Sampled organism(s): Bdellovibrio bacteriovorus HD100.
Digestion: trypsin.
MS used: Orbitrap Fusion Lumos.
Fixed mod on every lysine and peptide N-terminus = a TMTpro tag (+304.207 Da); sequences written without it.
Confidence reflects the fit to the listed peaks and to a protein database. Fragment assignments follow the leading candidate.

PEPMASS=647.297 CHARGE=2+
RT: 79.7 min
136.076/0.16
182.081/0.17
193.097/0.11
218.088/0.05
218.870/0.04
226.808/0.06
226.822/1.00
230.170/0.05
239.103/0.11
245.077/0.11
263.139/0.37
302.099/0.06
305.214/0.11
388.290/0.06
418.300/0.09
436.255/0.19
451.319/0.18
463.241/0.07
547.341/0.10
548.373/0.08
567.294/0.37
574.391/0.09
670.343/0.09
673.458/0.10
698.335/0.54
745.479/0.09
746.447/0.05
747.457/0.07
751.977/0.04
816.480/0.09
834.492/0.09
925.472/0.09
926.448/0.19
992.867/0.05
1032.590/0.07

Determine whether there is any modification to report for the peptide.
No.

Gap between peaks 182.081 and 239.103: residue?
The gap equals 57.022 and corresponds to glycine (G), which has a residue mass of 57.021.

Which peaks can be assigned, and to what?
136.076: imm. Y
182.081: y1
239.103: y2
302.099: int(DEG)
305.214: tag ion
436.255: b1
567.294: b2
670.343: a3
698.335: b3
926.448: b5

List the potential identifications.
MMMIDEGY (99%)

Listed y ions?
y1 and y2.